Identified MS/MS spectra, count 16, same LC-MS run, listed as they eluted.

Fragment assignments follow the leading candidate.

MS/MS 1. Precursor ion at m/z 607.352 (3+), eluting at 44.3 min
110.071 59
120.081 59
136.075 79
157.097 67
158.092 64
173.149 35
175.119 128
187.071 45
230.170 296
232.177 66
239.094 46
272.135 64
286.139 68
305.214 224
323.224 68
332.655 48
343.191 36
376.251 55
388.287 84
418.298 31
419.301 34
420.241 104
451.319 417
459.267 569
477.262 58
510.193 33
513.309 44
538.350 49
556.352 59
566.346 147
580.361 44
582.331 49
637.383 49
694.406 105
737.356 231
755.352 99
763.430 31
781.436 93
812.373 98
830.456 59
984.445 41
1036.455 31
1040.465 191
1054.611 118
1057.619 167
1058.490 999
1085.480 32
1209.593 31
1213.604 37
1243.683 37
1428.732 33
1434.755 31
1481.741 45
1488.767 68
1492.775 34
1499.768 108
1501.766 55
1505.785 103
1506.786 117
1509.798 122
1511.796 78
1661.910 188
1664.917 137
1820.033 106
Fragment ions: y_1 451.319; whole tag 305.214; prec 1820.033; b_1 420.241; y_2 580.361
Top candidate: [+304.2071]-DMK[+304.2071]EQEK[+304.2071] (fairly confident)
Probable co-eluting peptide: [+304.2071]-GDYDGIGGR (2+, m/z 607.31): y_1 175.119; y_5 459.267; b_2 477.262; y_7 737.356; b_4 755.352; b_5 812.373

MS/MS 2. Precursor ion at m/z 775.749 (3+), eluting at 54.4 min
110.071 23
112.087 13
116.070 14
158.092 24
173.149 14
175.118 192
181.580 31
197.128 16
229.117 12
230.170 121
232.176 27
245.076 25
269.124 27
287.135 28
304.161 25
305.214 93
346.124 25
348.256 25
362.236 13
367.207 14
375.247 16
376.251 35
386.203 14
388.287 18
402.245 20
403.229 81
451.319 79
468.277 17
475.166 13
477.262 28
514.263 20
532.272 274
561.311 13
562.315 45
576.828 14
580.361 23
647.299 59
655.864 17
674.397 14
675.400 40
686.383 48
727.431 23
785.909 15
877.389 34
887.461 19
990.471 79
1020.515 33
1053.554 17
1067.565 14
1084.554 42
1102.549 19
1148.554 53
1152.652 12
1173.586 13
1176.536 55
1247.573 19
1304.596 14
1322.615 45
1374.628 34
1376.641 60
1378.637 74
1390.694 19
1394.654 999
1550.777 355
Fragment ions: whole tag 305.214; y_1 451.319; b_2 477.262; y_2 580.361; y_3 727.431; y_4 887.461; y_6 1102.549; b_7^2 655.864; b_5^2 576.828; y_7 1173.586; b_1 362.236; b_5 1152.652
Top candidate: [+304.2071]-GDK[+304.2071]ENASQC[+57.0215]FEK[+304.2071] (fairly confident)

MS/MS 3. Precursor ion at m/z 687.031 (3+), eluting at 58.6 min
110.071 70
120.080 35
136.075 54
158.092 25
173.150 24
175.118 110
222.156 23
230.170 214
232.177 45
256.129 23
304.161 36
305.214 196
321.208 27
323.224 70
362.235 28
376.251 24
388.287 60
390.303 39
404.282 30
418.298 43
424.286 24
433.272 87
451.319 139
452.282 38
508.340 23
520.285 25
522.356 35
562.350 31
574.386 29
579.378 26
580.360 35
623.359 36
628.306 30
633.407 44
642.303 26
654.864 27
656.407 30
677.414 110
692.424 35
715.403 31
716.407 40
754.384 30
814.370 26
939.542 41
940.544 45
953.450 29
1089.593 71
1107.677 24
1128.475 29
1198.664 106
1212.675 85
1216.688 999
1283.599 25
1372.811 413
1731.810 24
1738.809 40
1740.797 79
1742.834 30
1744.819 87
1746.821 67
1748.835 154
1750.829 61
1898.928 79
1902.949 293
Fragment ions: whole tag 305.214; y_1 451.319; y_3 677.414; b_1 452.282; y_8^2 623.359; immonium F 120.080; y_2 580.360; y_2-H2O 562.350; b_5-NH3 953.450; b_8^2 642.303; b_4 814.370; b_8 1283.599; a_1 424.286
Top candidate: [+304.2071]-FC[+57.0215]SDRPSEVPEK[+304.2071] (fairly confident)

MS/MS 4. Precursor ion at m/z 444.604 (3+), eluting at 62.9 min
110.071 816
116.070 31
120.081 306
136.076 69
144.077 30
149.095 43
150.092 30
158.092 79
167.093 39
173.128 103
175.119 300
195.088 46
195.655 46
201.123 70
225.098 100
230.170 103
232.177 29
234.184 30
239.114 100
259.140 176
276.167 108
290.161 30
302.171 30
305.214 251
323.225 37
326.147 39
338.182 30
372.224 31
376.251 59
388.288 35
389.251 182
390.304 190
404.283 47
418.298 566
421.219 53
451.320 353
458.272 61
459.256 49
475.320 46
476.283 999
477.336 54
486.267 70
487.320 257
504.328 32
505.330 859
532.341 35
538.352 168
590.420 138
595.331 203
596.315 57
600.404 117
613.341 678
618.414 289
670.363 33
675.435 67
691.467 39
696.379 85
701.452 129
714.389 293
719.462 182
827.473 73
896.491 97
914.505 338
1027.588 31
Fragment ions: y_4 476.283; b_2 505.330; immonium H 110.071; y_5 613.341; b_1 418.298; y_8 914.505; y_1 175.119; y_6 714.389; b_3 618.414; b_2-H2O 487.320; whole tag 305.214; y_5-H2O 595.331; a_1 390.304; y_3 389.251; b_4 719.462; y_2-NH3 259.140; a_3 590.420; b_4-H2O 701.452; b_3-H2O 600.404; y_2 276.167; int. SL-CO 173.128; int. TH 239.114; int. HS 225.098; y_8-H2O 896.491; y_6-H2O 696.379; y_1-NH3 158.092; y_7 827.473; int. SL 201.123; y_4-H2O 458.272; y_5-NH3 596.315; a_2 477.336; y_4-NH3 459.256; a_4 691.467; int. THS 326.147; y_3-NH3 372.224; int. SLT 302.171; int. HSL 338.182
Top candidate: [+304.2071]-ISLTHSLTR (confident)

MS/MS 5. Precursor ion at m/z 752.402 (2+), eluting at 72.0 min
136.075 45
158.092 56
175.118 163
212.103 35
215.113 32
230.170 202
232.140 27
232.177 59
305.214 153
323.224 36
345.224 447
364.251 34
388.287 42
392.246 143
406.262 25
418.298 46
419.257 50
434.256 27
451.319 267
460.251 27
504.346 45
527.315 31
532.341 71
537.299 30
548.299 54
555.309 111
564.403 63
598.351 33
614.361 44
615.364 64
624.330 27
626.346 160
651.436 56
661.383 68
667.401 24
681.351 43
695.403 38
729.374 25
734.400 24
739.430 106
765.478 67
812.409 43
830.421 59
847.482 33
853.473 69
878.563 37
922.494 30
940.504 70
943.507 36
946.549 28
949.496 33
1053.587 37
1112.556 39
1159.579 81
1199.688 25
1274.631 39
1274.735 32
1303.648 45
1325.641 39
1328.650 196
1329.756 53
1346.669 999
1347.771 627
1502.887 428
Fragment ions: y_3 345.224; y_1 175.118; whole tag 305.214; b_1 392.246; b_2 555.309; b_8 1159.579; b_5 830.421; y_1-NH3 158.092; immonium Y 136.075; b_5-H2O 812.409; y_10 1112.556; b_6 943.507; a_1 364.251; y_9 949.496; y_2-NH3 215.113; a_2 527.315; b_2-H2O 537.299; y_4 460.251; b_3-H2O 624.330; y_2 232.140; b_4 729.374
Top candidate: [+304.2071]-SYSSTLTDLGR (confident)

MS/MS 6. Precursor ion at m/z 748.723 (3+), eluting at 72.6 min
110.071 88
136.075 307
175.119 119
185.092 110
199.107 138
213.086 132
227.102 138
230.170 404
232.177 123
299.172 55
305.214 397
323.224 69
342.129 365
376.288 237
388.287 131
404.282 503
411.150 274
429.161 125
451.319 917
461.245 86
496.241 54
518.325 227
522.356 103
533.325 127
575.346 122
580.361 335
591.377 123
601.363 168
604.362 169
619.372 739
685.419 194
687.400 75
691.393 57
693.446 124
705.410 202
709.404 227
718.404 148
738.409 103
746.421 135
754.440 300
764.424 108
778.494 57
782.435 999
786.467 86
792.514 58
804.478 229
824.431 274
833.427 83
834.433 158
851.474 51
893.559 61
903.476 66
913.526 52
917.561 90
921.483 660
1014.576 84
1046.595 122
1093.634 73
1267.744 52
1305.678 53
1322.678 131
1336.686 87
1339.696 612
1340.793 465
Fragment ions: b_4 782.435; y_1 451.319; b_3 619.372; y_5 921.483; b_1 404.282; whole tag 305.214; int. PED 342.129; y_2 580.361; immonium Y 136.075; a_4 754.440; y_4 824.431; a_1 376.288; y_3 709.404; b_2 518.325; b_3-H2O 601.363; int. PE 227.102; int. PE-CO 199.107; int. PD 213.086; int. PEDS 429.161; a_3 591.377; int. PD-CO 185.092; b_4-H2O 764.424; y_5^2 461.245; y_5-H2O 903.476; y_3-H2O 691.393
Top candidate: [+304.2071]-VNTYPEDSLPDEEK[+304.2071] (confident)

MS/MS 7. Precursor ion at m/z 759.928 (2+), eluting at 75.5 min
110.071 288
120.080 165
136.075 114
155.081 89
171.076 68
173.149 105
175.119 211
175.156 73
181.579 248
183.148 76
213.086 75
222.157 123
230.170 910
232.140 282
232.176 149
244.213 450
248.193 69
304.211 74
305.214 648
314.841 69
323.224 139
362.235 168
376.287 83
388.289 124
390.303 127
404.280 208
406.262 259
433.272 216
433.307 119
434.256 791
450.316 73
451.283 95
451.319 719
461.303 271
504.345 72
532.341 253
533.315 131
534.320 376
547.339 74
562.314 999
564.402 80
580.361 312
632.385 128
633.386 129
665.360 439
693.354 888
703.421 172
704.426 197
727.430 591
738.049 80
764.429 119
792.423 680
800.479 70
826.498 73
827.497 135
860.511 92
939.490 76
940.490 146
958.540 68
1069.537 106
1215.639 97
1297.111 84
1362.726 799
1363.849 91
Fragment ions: b_2 562.314; b_3 693.354; b_1 434.256; y_1 451.319; b_4 792.423; whole tag 305.214; y_3 727.430; a_3 665.360; a_2 534.320; y_2 580.361; a_1 406.262; immonium F 120.080; a_4 764.429; y_1-H2O 433.307; b_5 939.490; y_4 826.498
Top candidate: [+304.2071]-EQMVFEK[+304.2071] (confident)

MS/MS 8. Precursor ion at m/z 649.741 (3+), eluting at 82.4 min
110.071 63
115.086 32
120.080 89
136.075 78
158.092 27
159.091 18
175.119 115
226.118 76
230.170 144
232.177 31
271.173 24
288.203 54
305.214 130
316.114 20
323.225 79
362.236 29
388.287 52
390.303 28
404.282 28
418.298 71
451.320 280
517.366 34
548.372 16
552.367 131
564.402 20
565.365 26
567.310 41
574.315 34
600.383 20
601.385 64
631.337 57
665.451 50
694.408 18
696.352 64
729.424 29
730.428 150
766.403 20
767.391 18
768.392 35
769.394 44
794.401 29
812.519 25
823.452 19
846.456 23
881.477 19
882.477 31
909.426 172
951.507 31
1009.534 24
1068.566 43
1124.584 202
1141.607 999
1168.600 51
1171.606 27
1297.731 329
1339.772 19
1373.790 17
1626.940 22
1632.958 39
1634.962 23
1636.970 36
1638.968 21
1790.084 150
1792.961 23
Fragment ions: y_1 451.320; whole tag 305.214; immonium F 120.080; b_1 418.298; b_5 951.507; a_1 390.303; b_2 565.365; b_4 823.452; b_3 694.408
Top candidate: [+304.2071]-LFEEQLK[+304.2071]K[+304.2071] (fairly confident)
Probable co-eluting peptide: [+304.2071]-FDEAIQLR (2+, m/z 648.37): y_1 175.119; y_2 288.203; b_2 567.310; y_5 600.383; b_3 696.352; y_6 729.424; b_4 767.391

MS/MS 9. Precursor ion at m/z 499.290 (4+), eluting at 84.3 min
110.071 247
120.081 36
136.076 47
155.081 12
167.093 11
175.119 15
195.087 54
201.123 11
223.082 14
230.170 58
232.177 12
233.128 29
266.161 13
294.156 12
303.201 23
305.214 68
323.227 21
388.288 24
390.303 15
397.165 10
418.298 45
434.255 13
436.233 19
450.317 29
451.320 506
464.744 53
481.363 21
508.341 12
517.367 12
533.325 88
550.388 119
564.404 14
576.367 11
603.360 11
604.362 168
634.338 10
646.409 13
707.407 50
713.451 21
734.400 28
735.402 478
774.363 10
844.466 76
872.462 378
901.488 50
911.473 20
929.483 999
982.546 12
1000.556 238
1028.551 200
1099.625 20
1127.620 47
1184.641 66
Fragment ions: b_6 929.483; y_1 451.320; b_4 735.402; b_5 872.462; immonium H 110.071; a_7 1000.556; b_7 1028.551; b_3 604.362; y_2 550.388; b_2 533.325; a_5 844.466; whole tag 305.214; b_9 1184.641; int. HG 195.087; a_6 901.488; a_4 707.407; b_8 1127.620; immonium Y 136.076; b_1 418.298; y_3 713.451; b_6-H2O 911.473; a_8 1099.625; a_1 390.303; int. GP 155.081; int. HGV 294.156; int. HG-CO 167.093; a_3 576.367; int. AMHG 397.165
Top candidate: [+304.2071]-IDAMHGVVGPYVK[+304.2071] (confident)

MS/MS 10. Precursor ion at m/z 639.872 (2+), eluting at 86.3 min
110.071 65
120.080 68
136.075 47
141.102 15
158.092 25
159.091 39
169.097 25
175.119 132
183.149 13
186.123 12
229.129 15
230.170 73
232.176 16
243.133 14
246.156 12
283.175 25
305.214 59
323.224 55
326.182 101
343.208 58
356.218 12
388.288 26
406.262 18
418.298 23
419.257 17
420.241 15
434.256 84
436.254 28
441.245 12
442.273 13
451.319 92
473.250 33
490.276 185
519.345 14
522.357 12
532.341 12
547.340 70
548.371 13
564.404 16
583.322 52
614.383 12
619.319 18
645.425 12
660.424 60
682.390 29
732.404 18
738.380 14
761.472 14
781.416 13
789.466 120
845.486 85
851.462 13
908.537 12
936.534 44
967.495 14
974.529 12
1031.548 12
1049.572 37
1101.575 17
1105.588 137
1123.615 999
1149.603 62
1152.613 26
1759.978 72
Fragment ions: y_4 490.276; y_1 175.119; b_4 789.466; y_3-NH3 326.182; y_7 845.486; b_1 434.256; b_2 547.340; immonium F 120.080; b_3 660.424; whole tag 305.214; y_3 343.208; b_5 936.534; y_4-NH3 473.250; y_1-NH3 158.092; a_1 406.262; y_5 619.319; y_6 732.404; y_2-NH3 229.129; a_2 519.345; a_4 761.472; int. ILE 356.218; y_2 246.156; a_5 908.537
Top candidate: [+304.2071]-EILEFPAR (confident)

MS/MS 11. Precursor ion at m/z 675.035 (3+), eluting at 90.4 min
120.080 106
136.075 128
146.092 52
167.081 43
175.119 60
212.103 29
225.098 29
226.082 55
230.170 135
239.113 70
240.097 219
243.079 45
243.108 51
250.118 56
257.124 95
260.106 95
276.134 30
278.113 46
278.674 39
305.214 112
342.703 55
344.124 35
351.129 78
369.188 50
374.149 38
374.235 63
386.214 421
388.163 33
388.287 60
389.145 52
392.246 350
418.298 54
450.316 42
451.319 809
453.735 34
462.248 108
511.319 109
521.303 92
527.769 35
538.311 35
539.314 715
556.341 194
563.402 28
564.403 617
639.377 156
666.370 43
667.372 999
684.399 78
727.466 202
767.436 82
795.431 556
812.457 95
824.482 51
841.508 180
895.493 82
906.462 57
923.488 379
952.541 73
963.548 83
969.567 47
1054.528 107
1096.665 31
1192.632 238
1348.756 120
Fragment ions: b_3 667.372; y_1 451.319; b_2 539.314; y_2 564.403; b_4 795.431; b_5 923.488; b_1 392.246; y_3 727.466; y_4 841.508; a_3 639.377; immonium Y 136.075; whole tag 305.214; a_2 511.319; b_6 1054.528; immonium F 120.080; int. QQ 257.124; int. QM 260.106; b_2-H2O 521.303; a_4 767.436; a_5 895.493; y_5-NH3 952.541; b_5-NH3 906.462; int. NY-CO 250.118; y_4-NH3 824.482; int. QN 243.108; y_5 969.567; int. NY 278.113; int. MQN 374.149; int. QQM 388.163; int. FQ 276.134
Top candidate: [+304.2071]-SFQQQMQNYLK[+304.2071] (confident)

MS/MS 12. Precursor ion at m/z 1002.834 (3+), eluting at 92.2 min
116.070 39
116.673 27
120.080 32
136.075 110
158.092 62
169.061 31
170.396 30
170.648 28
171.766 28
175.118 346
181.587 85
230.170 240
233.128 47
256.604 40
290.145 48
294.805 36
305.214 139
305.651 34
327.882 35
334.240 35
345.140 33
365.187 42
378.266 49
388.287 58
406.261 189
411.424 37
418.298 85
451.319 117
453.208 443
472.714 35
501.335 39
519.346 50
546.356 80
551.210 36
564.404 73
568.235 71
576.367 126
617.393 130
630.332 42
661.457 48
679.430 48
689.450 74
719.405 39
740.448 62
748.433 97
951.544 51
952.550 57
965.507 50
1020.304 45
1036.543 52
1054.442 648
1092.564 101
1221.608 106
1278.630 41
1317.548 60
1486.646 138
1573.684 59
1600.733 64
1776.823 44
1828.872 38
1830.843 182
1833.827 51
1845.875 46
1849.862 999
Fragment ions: whole tag 305.214; b_3 617.393; y_1 451.319; immonium Y 136.075; b_9 1221.608; b_8 1092.564; b_4 748.433; b_1 418.298; b_2 546.356; y_4 740.448; b_10 1278.630; immonium F 120.080
Top candidate: [+304.2071]-IQAMSEAGEGPYSETYTFSTTK[+304.2071] (fairly confident)

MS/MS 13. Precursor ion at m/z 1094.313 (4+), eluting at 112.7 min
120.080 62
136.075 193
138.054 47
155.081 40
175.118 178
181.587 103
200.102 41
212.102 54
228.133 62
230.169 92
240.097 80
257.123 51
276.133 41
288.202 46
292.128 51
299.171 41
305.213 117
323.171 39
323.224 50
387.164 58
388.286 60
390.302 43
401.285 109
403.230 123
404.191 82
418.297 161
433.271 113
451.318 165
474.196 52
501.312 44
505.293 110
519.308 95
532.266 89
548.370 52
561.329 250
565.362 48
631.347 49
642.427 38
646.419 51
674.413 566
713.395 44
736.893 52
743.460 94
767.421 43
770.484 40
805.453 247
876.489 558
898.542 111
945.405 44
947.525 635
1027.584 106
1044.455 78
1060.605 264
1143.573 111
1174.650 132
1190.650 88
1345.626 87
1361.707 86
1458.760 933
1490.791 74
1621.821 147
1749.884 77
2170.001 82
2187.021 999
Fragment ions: y_12 1458.760; b_6 947.525; b_3 674.413; b_5 876.489; b_7 1060.605; b_2 561.329; b_4 805.453; immonium Y 136.075; y_1 175.118; y_13 1621.821; b_8 1174.650; whole tag 305.213; b_1 433.271; y_7 898.542; y_8-H2O^2 505.293; y_3 401.285; y_8 1027.584; y_9 1190.650; y_11 1361.707; int. QFQ 404.191; y_14 1749.884; b_11 1490.791; immonium F 120.080; int. LN 228.133; a_3 646.419; int. QQ 257.123; int. QY 292.128; y_2 288.202; int. QF 276.133; int. AQ 200.102; int. ALN 299.171; y_6 770.484; int. PG 155.081; y_5 642.427
Top candidate: [+304.2071]-QQIMAALNSQTAVQFQQYAAQQYPGNYEQQQILIR (confident)

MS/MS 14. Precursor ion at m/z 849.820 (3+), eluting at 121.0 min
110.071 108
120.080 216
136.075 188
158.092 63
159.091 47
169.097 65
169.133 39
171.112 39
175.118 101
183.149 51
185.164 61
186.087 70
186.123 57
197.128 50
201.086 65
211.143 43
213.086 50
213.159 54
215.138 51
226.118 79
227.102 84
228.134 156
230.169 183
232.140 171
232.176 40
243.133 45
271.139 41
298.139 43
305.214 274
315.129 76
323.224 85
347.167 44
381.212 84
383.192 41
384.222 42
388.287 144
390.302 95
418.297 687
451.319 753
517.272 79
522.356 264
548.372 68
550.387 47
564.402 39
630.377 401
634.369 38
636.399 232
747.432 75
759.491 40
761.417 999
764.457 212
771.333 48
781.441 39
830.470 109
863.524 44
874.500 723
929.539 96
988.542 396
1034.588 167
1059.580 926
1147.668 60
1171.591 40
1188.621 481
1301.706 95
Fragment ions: b_4 761.417; b_7 1059.580; y_1 451.319; b_5 874.500; b_1 418.297; b_8 1188.621; b_3 630.377; b_6 988.542; whole tag 305.214; y_2 522.356; y_3 636.399; y_4 764.457; y_7 1034.588; int. LN 228.134; b_9 1301.706; a_1 390.302; int. NAE 315.129; y_4-NH3 747.432; int. NA 186.087; int. AE 201.086; int. NA-CO 158.092; int. IV-CO 185.164; y_8 1147.668; int. IV 213.159; int. EI-CO 215.138; int. PD 213.086; int. EI 243.133; y_5 863.524; int. VLGN 384.222; int. GNV 271.139; b_8-NH3 1171.591; int. LG 171.112
Top candidate: [+304.2071]-LPDMLNAEIVLGNVQNAK[+304.2071] (confident)

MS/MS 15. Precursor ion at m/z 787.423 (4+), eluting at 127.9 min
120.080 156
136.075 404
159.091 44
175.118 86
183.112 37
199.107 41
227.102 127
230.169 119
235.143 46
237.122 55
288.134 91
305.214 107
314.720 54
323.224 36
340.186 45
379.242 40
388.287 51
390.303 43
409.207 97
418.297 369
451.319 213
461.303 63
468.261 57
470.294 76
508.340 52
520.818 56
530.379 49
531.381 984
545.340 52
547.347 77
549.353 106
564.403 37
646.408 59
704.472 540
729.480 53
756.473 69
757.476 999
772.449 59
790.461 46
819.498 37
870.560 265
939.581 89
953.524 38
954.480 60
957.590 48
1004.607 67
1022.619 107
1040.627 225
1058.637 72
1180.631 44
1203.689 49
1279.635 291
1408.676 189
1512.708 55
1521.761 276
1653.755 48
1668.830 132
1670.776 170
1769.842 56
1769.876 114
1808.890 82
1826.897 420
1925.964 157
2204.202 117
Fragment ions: b_4 757.476; b_2 531.381; y_3 704.472; y_13 1826.897; immonium Y 136.075; b_1 418.297; y_8 1279.635; y_10 1521.761; b_5 870.560; b_7-H2O 1040.627; y_9 1408.676; y_14 1925.964; immonium F 120.080; y_11 1668.830; int. PE 227.102; y_12 1769.876; whole tag 305.214; b_6-H2O 939.581; y_1 175.118; y_13-H2O 1808.890; b_7 1058.637; y_14-H2O^2 954.480; a_4 729.480; b_8-H2O 1203.689; b_6 957.590; int. IPE 340.186; a_1 390.303; int. PE-CO 199.107; y_4 819.498
Top candidate: [+304.2071]-IIPEISTYVGTFLEGC[+57.0215]QDDPK[+304.2071]R (confident)

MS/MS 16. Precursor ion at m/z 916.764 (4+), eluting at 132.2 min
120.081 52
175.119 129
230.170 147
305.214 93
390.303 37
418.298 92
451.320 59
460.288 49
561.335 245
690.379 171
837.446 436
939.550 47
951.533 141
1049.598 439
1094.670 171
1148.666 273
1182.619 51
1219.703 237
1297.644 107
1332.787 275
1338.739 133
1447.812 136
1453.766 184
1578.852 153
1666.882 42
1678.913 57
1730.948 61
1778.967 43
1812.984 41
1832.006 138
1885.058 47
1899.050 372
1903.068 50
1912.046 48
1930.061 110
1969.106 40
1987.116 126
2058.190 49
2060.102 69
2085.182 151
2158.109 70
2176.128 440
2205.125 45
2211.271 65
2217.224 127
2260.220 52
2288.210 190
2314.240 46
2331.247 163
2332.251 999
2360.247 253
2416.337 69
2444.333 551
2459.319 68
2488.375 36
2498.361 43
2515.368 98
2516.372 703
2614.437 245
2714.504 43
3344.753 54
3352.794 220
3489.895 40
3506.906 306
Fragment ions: b_12 2332.251; b_14 2516.372; y_9 1049.598; y_7 837.446; y_12 1332.787; y_10 1148.666; y_5 561.335; y_11 1219.703; b_7 1453.766; b_4 1094.670; y_6 690.379; y_14 1578.852; y_13 1447.812; b_6 1338.739; y_1 175.119; b_11 2217.224; b_9 1987.116; whole tag 305.214; b_1 418.298; y_17 2211.271; immonium F 120.081; y_4 460.288; b_12-H2O 2314.240; b_14-H2O 2498.361; y_16 1778.967; b_16 2714.504; b_9-H2O 1969.106; b_23 3489.895; a_1 390.303; a_14 2488.375
Top candidate: [+304.2071]-IK[+304.2071]EDEDDK[+304.2071]TVMDLAVVLFETATLR (confident)

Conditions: Species: Mus musculus. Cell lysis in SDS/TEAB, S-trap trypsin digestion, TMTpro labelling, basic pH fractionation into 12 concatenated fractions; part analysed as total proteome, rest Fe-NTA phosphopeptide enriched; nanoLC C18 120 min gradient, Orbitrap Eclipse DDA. Recorded for this sample: material: chondrocytes; extract: total protein (unenriched); fraction: 02. The digestion used trypsin.